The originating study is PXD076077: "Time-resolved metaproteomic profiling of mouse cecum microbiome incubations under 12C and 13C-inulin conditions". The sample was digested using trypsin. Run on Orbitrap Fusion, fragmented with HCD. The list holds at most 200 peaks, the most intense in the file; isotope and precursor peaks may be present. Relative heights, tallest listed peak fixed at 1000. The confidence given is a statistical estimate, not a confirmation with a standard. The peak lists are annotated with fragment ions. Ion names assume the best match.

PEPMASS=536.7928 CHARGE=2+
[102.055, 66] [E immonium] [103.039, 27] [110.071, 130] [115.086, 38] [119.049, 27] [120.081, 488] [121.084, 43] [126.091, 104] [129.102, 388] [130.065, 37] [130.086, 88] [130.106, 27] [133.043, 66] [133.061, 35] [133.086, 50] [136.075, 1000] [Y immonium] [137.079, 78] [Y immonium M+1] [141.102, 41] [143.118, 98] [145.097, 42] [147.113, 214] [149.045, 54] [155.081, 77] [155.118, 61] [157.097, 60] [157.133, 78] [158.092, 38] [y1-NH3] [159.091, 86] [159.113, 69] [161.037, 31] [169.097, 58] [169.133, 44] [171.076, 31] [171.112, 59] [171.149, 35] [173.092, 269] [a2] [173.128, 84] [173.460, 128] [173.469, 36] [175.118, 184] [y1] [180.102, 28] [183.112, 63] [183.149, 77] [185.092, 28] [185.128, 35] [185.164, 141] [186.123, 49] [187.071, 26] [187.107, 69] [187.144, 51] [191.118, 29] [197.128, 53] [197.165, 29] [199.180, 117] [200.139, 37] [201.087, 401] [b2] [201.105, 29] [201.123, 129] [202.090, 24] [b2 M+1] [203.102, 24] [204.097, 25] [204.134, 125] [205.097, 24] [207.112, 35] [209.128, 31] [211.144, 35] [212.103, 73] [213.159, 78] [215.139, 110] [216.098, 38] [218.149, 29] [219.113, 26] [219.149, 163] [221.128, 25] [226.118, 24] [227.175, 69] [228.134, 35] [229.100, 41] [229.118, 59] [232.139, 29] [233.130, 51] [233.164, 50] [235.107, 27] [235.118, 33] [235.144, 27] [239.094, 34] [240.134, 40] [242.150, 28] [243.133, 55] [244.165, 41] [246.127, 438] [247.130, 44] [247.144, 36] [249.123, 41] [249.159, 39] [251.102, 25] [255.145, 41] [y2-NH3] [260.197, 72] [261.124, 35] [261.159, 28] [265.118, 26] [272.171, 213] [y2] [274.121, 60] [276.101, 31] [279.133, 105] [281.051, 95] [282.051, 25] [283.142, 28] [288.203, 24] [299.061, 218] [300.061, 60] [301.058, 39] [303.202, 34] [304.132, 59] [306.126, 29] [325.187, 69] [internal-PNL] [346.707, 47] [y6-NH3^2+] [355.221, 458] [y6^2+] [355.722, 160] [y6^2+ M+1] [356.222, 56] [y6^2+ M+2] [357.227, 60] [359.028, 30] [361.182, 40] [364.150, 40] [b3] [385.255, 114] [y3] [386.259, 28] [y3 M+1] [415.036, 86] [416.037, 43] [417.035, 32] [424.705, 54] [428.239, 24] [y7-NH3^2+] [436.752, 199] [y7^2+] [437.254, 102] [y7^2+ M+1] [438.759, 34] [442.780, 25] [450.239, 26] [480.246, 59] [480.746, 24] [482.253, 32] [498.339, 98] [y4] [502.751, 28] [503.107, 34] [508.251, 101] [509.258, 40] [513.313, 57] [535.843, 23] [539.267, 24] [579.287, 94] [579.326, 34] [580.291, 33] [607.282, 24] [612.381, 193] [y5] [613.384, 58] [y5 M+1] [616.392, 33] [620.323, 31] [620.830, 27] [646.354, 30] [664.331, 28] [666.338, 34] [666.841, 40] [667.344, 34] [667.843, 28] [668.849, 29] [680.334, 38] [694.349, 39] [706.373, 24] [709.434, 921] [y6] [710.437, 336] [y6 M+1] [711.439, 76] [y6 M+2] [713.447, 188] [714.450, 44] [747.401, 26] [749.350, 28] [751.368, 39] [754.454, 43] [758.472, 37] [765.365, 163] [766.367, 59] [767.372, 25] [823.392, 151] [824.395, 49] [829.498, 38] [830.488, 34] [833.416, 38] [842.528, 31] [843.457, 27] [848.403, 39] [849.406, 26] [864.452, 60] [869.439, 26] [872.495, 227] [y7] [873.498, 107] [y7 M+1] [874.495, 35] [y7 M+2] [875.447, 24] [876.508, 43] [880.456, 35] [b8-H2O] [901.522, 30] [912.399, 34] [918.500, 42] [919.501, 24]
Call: AEYPNLLPR
Estimated confidence: very strong, 99%
PTMs: none | Molecular formula: C49H77N13O14 | Error: -0.2 ppm | Intensity explained: 37% | Bonds covered: 7 of 8 | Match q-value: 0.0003 | Observed mass: 1071.571 Da | Order taken from the database: A1-E2